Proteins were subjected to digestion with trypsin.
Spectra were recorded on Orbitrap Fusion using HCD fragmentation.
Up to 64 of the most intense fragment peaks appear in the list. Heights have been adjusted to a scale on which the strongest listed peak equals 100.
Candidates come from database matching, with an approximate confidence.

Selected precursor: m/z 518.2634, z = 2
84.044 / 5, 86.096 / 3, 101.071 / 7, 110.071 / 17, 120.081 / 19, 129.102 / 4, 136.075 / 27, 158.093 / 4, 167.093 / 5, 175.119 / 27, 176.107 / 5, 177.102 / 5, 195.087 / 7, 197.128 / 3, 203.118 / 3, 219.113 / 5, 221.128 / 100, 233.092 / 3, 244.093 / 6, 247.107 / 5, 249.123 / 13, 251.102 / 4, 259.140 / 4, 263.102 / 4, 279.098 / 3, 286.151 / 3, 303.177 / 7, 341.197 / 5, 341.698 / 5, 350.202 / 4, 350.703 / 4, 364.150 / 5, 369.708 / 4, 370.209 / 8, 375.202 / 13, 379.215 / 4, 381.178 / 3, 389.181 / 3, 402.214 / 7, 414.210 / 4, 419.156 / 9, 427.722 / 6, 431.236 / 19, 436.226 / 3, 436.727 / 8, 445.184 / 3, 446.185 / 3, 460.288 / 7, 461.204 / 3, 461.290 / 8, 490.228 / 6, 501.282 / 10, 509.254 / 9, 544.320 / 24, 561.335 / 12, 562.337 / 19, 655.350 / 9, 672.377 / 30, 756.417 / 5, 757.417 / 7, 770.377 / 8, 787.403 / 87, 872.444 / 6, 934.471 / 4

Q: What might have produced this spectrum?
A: {"TFDQLQQR": "firm, 99%"}

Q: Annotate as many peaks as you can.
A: immonium Q-NH3 84.044; immonium L/I 86.096; immonium Q 101.071; immonium F 120.081; y1-NH3 158.093; y1 175.119; a2 221.128; internal DQ 244.093; b2 249.123; internal FD 263.102; y2-NH3 286.151; y2 303.177; b3 364.150; internal QLQ 370.209; y3-NH3 414.210; y3 431.236; p-H2O(2+) 509.254; y4 544.320; y5-NH3 655.350; y5 672.377; y6-NH3 770.377; y6 787.403; y7 934.471

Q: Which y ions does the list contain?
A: y1, y2, y3, y4, y5, y6 and y7.